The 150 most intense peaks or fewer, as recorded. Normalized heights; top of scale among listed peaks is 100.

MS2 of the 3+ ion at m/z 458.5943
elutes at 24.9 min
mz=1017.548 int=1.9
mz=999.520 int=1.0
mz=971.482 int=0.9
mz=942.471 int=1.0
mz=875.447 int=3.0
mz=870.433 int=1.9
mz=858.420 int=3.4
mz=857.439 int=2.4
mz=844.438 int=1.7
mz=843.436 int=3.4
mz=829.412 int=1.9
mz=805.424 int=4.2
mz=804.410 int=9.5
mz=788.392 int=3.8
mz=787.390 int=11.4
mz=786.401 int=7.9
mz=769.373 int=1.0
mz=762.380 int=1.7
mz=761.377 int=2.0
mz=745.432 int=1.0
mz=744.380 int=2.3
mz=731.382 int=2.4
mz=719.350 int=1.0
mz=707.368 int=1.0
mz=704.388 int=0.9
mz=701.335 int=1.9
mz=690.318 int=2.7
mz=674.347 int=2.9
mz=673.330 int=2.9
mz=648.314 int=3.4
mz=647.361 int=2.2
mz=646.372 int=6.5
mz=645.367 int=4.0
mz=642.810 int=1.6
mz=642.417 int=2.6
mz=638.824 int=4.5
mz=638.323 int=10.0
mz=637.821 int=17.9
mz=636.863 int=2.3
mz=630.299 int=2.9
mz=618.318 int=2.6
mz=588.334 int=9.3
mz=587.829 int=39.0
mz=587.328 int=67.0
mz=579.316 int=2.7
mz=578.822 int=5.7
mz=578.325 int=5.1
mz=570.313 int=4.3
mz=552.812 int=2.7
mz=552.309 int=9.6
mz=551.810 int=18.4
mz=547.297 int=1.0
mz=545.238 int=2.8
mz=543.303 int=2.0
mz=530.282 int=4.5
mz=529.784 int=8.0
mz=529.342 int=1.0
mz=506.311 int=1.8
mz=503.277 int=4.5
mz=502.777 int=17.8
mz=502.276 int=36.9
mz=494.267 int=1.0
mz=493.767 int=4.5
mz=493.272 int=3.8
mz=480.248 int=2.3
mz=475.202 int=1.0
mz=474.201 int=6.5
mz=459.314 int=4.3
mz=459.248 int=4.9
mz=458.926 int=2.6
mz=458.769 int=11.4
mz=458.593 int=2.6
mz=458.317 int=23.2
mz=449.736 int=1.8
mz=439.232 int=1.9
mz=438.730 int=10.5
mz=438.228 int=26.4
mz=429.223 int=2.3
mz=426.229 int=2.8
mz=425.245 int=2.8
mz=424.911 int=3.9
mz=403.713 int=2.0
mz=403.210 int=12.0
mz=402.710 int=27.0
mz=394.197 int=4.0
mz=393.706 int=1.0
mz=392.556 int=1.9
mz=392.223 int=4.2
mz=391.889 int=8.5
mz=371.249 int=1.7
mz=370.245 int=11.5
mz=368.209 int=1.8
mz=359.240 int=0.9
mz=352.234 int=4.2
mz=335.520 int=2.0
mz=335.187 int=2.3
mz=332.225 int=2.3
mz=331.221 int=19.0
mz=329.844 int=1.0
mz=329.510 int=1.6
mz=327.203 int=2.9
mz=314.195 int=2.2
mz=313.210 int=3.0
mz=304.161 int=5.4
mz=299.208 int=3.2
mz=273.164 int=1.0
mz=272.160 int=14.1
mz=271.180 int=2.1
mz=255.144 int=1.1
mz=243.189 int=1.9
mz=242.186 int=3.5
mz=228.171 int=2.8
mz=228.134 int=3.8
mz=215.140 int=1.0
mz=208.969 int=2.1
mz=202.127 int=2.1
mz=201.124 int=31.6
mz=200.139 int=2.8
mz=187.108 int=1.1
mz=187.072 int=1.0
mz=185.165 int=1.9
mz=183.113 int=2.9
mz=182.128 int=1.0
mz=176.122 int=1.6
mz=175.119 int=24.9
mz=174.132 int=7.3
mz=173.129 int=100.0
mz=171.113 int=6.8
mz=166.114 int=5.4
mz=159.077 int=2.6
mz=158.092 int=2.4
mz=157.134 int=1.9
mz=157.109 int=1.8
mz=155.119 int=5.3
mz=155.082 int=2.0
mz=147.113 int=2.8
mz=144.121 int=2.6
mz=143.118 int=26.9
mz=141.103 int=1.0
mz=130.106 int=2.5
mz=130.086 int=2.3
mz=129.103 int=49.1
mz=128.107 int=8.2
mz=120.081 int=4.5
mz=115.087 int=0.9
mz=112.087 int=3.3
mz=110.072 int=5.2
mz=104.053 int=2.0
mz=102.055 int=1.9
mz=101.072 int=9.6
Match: TVAVKAPGFGDRR - 99%
PTMs: none | Precursor mass error: +2.6 ppm | Intensity explained: 69% | Cleavages seen: 8 of 12 | Precursor neutral mass: 1372.761 Da | Stretches of unproven order: P7-D11
Fragment assignments:
imm R-NH3	112.087
imm F	120.081
VA-CO internal	143.118
VA-CO internal iso1	144.121
PG internal	155.082
y1-H2O	157.109
y1-NH3	158.092
y2++	166.114
VA internal	171.113
a2	173.129
a2 iso1	174.132
y1	175.119
y1 iso1	176.122
b2-H2O	183.113
KA internal	200.139
b2	201.124
b2 iso1	202.127
VK internal	228.171
b3	272.160
b3 iso1	273.164
AVK internal	299.208
y2-H2O	313.210
y2-NH3	314.195
y2	331.221
y2 iso1	332.225
y10+++	368.209
AVKA internal	370.245
AVKA internal iso1	371.249
y11+++	391.889
y11+++ iso1	392.223
y11+++ iso2	392.556
y7-H2O++	393.706
y7-NH3++	394.197
y7++	402.710
y7++ iso1	403.210
y7++ iso2	403.713
y12+++	424.911
y12+++ iso1	425.245
y3-NH3	429.223
y8++	438.228
y8++ iso1	438.730
y8++ iso2	439.232
p+++	458.593
p+++ iso1	458.926
PGFGD internal	474.201
PGFGD internal iso1	475.202
y9-H2O++	493.272
y9-NH3++	493.767
y9-NH3++ iso1	494.267
y9++	502.276
y9++ iso1	502.777
y9++ iso2	503.277
y10++	551.810
y10++ iso1	552.309
y10++ iso2	552.812
y11-H2O++	578.325
y11-H2O++ iso1	578.822
y11++	587.328
y11++ iso1	587.829
y11++ iso2	588.334
PGFGDR internal	630.299
y12++	636.863
y7-H2O	786.401
y7-NH3	787.390
y7-NH3 iso1	788.392
y7	804.410
y8-H2O	857.439
y8-NH3	858.420
y8	875.447

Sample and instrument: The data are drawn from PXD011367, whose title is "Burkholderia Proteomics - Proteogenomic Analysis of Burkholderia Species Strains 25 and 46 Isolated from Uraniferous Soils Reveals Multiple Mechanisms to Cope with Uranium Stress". The origin of the sample is Burkholderia sp. H5.7(2011). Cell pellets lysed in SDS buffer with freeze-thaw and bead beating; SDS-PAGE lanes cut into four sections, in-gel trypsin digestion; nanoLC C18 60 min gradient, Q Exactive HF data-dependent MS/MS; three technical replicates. Recorded for this sample: strain: SRS-46; genome: SAMN08567954; material: cells; treatment: untreated (no uranium); dose: 0 µM uranium; time: 1 day; medium: 4 M medium with 0.04% yeast extract. Enzyme: trypsin.